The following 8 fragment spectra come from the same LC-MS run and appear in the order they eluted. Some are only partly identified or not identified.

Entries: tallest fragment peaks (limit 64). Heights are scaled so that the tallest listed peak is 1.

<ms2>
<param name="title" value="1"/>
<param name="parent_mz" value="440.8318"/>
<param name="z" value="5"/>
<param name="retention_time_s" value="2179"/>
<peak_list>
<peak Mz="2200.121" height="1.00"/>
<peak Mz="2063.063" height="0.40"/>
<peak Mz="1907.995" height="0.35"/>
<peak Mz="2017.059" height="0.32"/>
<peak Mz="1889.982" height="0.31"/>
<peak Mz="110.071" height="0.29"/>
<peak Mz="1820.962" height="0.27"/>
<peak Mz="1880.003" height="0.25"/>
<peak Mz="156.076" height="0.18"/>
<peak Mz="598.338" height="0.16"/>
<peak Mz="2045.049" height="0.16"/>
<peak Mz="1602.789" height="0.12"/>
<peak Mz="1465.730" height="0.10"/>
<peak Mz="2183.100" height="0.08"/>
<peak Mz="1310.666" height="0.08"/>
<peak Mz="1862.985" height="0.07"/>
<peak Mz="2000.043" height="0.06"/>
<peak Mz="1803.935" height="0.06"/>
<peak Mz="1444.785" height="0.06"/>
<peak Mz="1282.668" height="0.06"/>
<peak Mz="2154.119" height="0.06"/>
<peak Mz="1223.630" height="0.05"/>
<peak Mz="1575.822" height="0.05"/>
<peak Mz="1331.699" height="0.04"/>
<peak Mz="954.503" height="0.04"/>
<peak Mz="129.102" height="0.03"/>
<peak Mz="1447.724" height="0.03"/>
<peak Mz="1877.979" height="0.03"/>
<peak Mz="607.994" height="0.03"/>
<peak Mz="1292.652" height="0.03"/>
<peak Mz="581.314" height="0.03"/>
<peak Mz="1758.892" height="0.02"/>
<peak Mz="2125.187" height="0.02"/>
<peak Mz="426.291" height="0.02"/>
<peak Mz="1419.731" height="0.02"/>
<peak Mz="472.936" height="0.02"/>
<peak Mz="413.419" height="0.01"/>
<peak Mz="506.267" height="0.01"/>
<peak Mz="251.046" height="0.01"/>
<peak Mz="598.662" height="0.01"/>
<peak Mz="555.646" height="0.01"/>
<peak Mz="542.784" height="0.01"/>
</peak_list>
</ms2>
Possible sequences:
- LRRGDYRAFGRLMVESHH (fairly high, 90%)
Chemical formula: C95H150N34O25S | Mass error: -0.3 ppm | Cleavages seen: 5 of 17 | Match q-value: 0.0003 | Protein: Galactokinase (GALK1, A6H768) | Protein's organism: Bos taurus
What each peak is: {"110.071": "H immonium", "156.076": "y1", "426.291": "b3", "581.314": "b5-NH3", "598.338": "b5", "954.503": "b16++", "1331.699": "b11-NH3", "1444.785": "b12-NH3", "1575.822": "b13-NH3", "1602.789": "y13", "1803.935": "b15-NH3", "1820.962": "b15", "1880.003": "a16", "1889.982": "b16-H2O", "1907.995": "b16", "2017.059": "a17", "2045.049": "b17", "2200.121": "p"}

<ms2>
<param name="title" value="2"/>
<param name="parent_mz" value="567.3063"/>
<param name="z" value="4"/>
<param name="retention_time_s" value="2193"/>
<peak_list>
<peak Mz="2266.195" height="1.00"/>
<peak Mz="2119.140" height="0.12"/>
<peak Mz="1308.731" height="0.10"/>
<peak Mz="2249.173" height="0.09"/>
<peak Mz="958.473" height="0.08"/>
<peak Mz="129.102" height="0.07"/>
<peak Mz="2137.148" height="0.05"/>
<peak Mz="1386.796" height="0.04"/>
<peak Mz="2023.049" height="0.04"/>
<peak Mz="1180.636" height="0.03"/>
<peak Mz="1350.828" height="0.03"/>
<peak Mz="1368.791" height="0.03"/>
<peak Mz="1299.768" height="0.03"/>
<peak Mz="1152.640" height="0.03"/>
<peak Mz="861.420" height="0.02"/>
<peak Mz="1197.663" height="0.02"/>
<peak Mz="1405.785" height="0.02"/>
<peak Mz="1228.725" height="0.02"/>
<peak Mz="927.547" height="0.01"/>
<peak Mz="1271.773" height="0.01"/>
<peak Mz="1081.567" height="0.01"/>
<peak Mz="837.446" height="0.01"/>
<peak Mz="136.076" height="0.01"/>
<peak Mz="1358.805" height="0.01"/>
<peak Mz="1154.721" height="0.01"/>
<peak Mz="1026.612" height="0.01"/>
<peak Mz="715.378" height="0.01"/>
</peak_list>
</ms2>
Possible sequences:
- SRPGPWRPFVKPGGWREKE (fairly high, 90%)
Chemical formula: C105H156N32O25 | Mass error: +1.8 ppm | Cleavages seen: 7 of 18 | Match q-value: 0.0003 | Protein: Eukaryotic translation initiation factor 3 subunit A (EIF3A, A0AAA9S6A7) | Protein's organism: Bos taurus
What each peak is: {"715.378": "y12++", "837.446": "b7", "861.420": "y7", "958.473": "y8", "1081.567": "b9", "1152.640": "a10", "1180.636": "b10", "1308.731": "b11", "1405.785": "b12", "2023.049": "y17", "2119.140": "b18", "2266.195": "p"}

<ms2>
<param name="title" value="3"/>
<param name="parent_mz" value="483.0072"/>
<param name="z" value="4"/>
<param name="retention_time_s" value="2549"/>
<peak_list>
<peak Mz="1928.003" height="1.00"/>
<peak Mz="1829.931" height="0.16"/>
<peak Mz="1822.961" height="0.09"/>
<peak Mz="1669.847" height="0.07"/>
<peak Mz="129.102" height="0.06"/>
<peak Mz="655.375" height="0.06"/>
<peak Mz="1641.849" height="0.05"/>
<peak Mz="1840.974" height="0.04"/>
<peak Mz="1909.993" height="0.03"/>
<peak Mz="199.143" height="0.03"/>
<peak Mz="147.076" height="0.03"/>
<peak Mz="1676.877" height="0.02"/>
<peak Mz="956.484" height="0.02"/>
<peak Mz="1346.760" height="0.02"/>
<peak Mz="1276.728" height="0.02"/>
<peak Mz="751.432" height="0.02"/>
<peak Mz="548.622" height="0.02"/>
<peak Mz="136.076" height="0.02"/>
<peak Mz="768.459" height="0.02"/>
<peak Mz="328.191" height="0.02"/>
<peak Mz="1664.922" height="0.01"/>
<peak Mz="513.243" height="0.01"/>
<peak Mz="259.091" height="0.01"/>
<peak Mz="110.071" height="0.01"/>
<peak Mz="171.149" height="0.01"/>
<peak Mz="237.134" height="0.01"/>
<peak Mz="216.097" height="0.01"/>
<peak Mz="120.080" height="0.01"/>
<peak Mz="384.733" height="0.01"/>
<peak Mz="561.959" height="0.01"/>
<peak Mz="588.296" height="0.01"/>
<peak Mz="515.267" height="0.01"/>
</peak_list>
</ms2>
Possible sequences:
- VHEFIKMYKIDQHIQ (fairly high, 90%)
Chemical formula: C89H137N23O23S | Mass error: +1.0 ppm | Cleavages seen: 6 of 14 | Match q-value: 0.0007 | Protein: Apolipoprotein B (APOB, E1BNR0) | Protein's organism: Bos taurus
What each peak is: {"110.071": "H immonium", "120.080": "F immonium", "136.076": "Y immonium", "147.076": "y1", "237.134": "b2", "513.243": "b4", "588.296": "y9++", "1641.849": "a13", "1669.847": "b13", "1829.931": "y14"}

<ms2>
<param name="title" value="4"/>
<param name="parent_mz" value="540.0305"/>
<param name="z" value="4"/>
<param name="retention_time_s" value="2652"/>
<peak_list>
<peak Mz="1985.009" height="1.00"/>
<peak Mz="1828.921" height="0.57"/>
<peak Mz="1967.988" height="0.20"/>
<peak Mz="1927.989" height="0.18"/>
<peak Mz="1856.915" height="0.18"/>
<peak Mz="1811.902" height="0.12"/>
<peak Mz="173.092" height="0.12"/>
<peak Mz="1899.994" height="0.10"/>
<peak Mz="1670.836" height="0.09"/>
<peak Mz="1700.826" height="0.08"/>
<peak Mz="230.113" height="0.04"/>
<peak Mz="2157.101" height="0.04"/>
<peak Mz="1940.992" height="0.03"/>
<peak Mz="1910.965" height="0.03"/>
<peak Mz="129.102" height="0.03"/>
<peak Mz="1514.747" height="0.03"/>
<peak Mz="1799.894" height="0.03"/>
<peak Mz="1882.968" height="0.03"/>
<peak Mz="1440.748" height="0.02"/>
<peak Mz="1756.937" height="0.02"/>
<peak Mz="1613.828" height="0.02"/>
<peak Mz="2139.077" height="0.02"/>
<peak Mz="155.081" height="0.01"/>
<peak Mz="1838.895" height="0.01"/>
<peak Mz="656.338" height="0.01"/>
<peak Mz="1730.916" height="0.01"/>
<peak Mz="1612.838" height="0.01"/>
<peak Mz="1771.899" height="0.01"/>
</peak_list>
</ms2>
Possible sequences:
- KWTEYRVWVRAHTDVGPG (low, 60%)
- other (low, 40%)
What each peak is: {"155.081": "y2-H2O", "173.092": "y2", "230.113": "y3", "1612.838": "b12", "1811.902": "b14-NH3", "1828.921": "b14", "1899.994": "a15", "1910.965": "b15-NH3", "1927.989": "b15", "1967.988": "b16-NH3", "1985.009": "b16", "2157.101": "p"}

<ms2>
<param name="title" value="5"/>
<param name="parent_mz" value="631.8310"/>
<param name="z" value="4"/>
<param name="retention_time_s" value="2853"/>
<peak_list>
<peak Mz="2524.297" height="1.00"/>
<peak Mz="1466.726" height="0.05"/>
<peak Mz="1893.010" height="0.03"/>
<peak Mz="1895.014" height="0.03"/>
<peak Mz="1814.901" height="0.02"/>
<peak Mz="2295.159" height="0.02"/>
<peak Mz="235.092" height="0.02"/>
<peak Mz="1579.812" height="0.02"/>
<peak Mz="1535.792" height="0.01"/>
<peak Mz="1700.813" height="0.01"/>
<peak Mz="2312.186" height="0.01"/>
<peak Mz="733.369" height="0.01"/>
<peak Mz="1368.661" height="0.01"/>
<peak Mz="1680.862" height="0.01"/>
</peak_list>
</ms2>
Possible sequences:
- RRDSDIFVPYGRLEPREGPAPP (low, 60%)
- other (low, 40%)
What each peak is: {"1535.792": "y14", "1895.014": "y17", "2295.159": "b20-NH3", "2312.186": "b20", "2524.297": "p"}

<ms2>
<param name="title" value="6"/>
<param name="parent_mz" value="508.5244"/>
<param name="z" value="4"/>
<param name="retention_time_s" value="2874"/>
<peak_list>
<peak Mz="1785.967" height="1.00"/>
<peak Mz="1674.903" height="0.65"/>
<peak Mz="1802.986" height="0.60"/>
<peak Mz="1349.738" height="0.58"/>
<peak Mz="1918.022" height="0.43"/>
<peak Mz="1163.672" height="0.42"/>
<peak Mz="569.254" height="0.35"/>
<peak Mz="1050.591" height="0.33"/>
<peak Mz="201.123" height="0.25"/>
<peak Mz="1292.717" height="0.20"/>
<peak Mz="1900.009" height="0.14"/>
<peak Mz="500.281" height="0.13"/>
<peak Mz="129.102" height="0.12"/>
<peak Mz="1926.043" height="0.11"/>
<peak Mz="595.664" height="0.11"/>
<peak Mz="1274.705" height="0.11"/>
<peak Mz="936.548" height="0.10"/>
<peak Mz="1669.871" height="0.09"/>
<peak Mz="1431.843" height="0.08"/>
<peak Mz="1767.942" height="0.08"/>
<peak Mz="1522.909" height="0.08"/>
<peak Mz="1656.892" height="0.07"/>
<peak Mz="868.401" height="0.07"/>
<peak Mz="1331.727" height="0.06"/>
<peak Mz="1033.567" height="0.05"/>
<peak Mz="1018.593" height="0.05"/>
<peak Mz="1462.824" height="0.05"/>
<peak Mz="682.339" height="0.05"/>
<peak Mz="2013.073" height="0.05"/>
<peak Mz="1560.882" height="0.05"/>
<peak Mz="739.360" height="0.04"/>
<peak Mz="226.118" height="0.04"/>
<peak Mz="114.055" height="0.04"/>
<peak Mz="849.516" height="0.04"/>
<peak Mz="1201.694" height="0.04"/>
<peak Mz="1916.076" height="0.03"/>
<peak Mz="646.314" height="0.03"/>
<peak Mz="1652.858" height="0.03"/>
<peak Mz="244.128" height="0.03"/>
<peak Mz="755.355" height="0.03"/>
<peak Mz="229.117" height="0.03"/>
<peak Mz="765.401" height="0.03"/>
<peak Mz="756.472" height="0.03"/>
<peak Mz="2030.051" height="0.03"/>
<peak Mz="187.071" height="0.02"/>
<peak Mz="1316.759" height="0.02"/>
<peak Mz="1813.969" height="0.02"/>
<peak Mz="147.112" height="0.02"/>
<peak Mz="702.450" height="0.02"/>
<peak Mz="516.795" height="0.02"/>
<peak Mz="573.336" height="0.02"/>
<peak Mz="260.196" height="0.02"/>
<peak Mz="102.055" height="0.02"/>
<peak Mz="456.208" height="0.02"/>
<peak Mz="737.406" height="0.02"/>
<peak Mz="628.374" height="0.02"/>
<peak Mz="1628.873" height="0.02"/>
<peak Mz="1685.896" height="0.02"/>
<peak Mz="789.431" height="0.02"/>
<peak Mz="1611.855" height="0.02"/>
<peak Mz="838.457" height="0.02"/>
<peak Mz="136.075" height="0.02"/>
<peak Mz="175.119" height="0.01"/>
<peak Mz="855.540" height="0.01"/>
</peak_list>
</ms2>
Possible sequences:
- [Acetyl]-ADKPDLGEINSFDKAKLK (high, 98%)
Chemical formula: C90H147N23O30 | Mass error: +0.0 ppm | Cleavages seen: 14 of 17 | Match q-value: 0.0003 | Protein: Thymosin beta-10 (TMSB10, P21752) | Protein's organism: Bos taurus
What each peak is: {"102.055": "E immonium", "114.055": "b1", "129.102": "y1-H2O", "147.112": "y1", "187.071": "int GE", "201.123": "int DL-CO", "229.117": "int DL", "244.128": "int DK", "260.196": "y2", "456.208": "int DKPD", "516.795": "y9-H2O++", "569.254": "b5", "573.336": "y10-H2O++", "682.339": "b6", "702.450": "y6", "739.360": "b7", "789.431": "y14++", "849.516": "y7", "868.401": "b8", "936.548": "y8", "1033.567": "y9-NH3", "1050.591": "y9", "1163.672": "y10", "1274.705": "y11-H2O", "1292.717": "y11", "1331.727": "y12-H2O", "1349.738": "y12", "1462.824": "y13", "1656.892": "y15-H2O", "1674.903": "y15", "1785.967": "y16-NH3", "1802.986": "y16", "1900.009": "y17-H2O", "1918.022": "y17"}

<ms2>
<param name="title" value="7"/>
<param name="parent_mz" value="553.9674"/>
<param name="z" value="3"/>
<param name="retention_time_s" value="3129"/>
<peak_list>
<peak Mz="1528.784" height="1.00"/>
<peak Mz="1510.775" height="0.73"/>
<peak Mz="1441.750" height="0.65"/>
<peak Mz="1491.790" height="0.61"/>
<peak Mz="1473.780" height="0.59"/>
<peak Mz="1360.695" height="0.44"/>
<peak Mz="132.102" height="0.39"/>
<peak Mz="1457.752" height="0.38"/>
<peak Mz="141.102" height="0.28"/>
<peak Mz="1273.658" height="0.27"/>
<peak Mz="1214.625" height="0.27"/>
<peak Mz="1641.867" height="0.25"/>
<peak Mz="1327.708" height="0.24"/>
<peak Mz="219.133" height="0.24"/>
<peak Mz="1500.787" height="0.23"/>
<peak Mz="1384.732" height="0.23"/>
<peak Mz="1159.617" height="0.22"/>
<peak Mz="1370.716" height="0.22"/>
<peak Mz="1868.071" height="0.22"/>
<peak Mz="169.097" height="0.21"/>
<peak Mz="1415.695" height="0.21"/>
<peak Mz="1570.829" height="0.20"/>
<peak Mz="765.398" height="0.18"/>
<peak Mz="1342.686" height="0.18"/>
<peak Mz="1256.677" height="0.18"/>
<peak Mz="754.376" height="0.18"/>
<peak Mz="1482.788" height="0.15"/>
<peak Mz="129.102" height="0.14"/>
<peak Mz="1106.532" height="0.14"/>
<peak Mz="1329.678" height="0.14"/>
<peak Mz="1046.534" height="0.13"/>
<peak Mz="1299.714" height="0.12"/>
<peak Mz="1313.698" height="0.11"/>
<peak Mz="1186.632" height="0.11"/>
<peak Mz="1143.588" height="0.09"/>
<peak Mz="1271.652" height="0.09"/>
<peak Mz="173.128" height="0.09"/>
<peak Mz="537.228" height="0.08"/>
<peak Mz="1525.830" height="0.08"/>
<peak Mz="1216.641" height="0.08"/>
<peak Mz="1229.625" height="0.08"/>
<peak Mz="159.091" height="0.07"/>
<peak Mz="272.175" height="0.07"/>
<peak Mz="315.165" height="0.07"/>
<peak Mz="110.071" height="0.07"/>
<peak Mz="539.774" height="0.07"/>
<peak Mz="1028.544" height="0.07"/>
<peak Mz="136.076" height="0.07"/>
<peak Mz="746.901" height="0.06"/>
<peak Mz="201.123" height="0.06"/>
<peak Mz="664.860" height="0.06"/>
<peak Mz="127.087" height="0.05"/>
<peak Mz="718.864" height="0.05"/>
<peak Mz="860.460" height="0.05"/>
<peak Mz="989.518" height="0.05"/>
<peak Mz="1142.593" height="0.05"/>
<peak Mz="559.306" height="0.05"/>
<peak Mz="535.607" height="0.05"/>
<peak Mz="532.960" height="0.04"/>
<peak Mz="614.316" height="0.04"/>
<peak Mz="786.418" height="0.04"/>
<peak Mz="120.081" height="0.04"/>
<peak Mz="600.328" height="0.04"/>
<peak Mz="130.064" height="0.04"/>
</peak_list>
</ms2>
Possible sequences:
- APPERKYSVWIGGSI (high, 99%)
Chemical formula: C77H118N20O21 | Mass error: +1.4 ppm | Cleavages seen: 7 of 14 | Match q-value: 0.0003
What each peak is: {"132.102": "y1", "136.076": "Y immonium", "141.102": "a2", "159.091": "W immonium", "169.097": "b2", "201.123": "y2-H2O", "219.133": "y2", "315.165": "y4-H2O", "786.418": "y14-NH3++", "1028.544": "b9", "1186.632": "a10", "1214.625": "b10", "1299.714": "a11", "1327.708": "b11", "1384.732": "b12", "1441.750": "b13", "1473.780": "y13-H2O", "1491.790": "y13", "1500.787": "a14", "1510.775": "b14-H2O", "1528.784": "b14", "1570.829": "y14-H2O"}

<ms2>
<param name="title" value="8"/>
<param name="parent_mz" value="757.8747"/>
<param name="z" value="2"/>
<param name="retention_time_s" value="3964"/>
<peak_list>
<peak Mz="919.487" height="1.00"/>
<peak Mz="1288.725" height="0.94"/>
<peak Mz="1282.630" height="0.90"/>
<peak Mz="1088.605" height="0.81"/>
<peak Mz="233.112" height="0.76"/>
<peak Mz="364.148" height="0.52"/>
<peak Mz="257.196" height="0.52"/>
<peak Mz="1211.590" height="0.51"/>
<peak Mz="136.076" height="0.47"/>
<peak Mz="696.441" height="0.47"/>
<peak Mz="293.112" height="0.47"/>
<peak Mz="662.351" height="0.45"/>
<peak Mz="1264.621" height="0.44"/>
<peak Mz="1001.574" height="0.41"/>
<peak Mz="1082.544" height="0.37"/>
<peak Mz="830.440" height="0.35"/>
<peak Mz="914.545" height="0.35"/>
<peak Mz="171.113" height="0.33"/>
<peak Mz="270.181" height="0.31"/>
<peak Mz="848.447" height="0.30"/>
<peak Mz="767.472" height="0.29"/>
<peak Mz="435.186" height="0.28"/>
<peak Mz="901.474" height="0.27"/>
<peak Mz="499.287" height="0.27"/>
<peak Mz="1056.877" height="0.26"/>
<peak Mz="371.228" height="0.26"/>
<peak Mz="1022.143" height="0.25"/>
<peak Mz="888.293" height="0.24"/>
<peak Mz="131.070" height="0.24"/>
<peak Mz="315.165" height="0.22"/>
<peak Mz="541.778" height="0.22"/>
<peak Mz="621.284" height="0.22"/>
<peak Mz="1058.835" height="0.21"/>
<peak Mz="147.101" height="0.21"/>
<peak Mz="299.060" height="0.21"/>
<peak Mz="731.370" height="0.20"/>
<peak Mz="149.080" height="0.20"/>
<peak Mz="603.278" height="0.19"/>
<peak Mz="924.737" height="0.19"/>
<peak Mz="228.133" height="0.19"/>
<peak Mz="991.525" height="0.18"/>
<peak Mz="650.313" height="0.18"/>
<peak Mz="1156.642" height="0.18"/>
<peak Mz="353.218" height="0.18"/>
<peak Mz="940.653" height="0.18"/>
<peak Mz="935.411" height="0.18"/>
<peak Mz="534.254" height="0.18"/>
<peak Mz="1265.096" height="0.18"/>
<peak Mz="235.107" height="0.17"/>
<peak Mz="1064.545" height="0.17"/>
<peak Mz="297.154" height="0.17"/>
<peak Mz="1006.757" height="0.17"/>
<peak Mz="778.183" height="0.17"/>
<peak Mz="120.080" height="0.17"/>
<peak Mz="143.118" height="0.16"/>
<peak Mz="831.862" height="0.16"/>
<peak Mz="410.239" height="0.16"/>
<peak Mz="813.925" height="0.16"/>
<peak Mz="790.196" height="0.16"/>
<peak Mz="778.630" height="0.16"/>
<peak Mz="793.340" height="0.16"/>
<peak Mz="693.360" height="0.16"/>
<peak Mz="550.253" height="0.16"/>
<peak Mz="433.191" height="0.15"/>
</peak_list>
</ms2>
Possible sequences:
- GVITQYSVAYEAVD (high, 99%)
Chemical formula: C68H103N15O24 | Mass error: +3.2 ppm | Cleavages seen: 9 of 13 | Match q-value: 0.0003 | Protein: Receptor-type tyrosine-protein phosphatase F (PTPRF, A7MBJ4) | Protein's organism: Bos taurus
What each peak is: {"136.076": "Y immonium", "233.112": "y2", "270.181": "b3", "353.218": "b4-H2O", "364.148": "int AYE", "371.228": "b4", "433.191": "y4", "435.186": "int AYEA", "499.287": "b5", "662.351": "b6", "731.370": "b7-H2O", "830.440": "b8-H2O", "848.447": "b8", "901.474": "b9-H2O", "919.487": "b9", "1064.545": "b10-H2O", "1082.544": "b10", "1211.590": "b11", "1264.621": "b12-H2O", "1282.630": "b12"}

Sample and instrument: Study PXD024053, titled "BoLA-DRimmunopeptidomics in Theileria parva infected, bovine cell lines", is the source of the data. Source species: Bos taurus. There was no protease digestion in this experiment.